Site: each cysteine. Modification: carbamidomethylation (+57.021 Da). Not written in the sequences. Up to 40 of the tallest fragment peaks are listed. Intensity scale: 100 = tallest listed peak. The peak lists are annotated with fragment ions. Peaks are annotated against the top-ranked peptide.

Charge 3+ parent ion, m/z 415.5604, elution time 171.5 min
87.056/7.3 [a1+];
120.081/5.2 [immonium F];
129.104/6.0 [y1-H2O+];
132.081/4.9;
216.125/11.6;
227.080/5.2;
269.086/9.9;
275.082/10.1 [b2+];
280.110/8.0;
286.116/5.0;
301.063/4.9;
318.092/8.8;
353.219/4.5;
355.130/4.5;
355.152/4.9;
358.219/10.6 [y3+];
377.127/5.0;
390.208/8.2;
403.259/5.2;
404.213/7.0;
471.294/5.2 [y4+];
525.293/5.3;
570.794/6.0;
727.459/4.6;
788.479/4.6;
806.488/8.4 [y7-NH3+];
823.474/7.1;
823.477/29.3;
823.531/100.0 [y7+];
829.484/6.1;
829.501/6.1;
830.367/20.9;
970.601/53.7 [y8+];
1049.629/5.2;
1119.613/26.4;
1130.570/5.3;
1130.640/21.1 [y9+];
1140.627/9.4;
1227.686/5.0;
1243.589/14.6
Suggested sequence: NCFPVRLPNK, probability 99%
Theoretical neutral mass: 1243.6496 Da | Backbone bonds with an ion: 5 of 9 | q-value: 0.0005 | Order not shown by the fragments: P4-R6, P8-K10

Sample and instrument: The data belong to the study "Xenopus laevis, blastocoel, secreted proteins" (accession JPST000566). The sample was obtained from Xenopus laevis. Protease for the digest: trypsin.